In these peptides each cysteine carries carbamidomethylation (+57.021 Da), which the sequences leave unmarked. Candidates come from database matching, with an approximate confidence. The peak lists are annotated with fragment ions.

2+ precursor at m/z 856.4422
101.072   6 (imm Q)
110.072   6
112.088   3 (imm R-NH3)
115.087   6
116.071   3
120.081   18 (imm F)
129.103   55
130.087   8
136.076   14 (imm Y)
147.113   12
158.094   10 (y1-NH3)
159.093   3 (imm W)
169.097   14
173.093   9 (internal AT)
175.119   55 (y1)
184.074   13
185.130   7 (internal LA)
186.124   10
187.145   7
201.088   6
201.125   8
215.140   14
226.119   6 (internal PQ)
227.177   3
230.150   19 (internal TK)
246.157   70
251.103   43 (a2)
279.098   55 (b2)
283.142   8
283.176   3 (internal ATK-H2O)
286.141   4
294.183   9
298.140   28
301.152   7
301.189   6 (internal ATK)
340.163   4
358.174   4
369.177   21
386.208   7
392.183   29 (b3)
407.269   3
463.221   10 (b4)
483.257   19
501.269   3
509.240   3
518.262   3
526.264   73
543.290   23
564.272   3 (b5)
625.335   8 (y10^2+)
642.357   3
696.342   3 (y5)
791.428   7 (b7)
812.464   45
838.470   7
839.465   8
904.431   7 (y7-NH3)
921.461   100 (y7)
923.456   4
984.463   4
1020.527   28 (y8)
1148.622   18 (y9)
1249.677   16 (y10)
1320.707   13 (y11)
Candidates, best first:
- DYLATKVPQFSWTR: almost certain
Mods: none; Molecular formula: C80H118N20O22; Monoisotopic mass: 1710.8730 Da; Mass error: -1.8 ppm; Share of listed intensity explained: 49%; Cleavages seen: 8 of 13; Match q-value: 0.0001; From protein: Carbamoyl phosphate synthase arginine-specific large chain, mitochondrial (arg-3, Q7SH52); Protein's organism: Neurospora crassa; Neutral mass: 1710.870 Da; Order taken from the database: D1-Y2, P8-Q9, F10-T13

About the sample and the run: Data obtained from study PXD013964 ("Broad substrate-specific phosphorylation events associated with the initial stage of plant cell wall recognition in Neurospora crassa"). Sampled organism(s): Neurospora crassa. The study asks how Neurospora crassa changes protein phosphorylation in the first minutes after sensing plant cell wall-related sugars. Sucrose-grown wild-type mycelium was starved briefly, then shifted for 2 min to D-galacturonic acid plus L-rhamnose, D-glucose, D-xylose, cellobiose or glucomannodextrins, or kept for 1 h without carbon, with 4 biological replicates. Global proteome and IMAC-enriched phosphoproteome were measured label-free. Recorded for this sample: strain: FGSC 2489; genotype: wild type; medium: Vogel's salts, pre-grown on 2% sucrose; treatment: D-xylose; dose: 2 mM; time: 2 minute. Proteins were proteolysed with trypsin. MS/MS acquired on Q Exactive.